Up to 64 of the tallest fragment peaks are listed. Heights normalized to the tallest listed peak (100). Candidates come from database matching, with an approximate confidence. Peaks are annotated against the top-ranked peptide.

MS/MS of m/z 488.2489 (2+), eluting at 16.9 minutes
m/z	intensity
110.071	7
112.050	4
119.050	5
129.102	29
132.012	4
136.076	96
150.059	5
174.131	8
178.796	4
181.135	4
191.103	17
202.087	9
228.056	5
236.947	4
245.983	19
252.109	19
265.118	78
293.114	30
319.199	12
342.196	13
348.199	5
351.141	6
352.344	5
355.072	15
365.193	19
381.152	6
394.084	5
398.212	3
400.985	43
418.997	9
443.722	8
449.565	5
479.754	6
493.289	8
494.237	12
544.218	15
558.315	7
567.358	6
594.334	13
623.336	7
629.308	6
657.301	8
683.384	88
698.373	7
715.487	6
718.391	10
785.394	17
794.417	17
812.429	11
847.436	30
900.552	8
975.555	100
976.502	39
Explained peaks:
y2+ +TA: 191.103
y3+ +K: 319.199
y7+: 683.384
y7++: 342.196
y8+ +E: 812.429
b2+ +YE: 293.114
b5+ +GGH: 544.218
b6+ +I: 657.301
b7+ +K: 785.394
b8++ +T: 443.722
y8-H2O+: 794.417
a2+: 265.118
a6+: 629.308
int GGH: 252.109
int GGHI: 365.193
int EGGH: 381.152
Imm-H: 110.071
Imm-Y: 136.076
Peptide: YEGGHIKTA
Confidence in the match: secure, 99%
Mods: none
Calculated mass: 974.4821 Da
Mass error: +1.1 ppm
Cleavages seen: 6 of 8
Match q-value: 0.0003
Organism: Homo sapiens
Neutral mass: 974.483 Da
Residues the ladder does not order: G3-H5

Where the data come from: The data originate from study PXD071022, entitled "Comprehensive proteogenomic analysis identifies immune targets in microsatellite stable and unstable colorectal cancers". The sample analysed here came from Homo sapiens. Proteolytic digestion was not part of the sample preparation. The instrument was Orbitrap Ascend.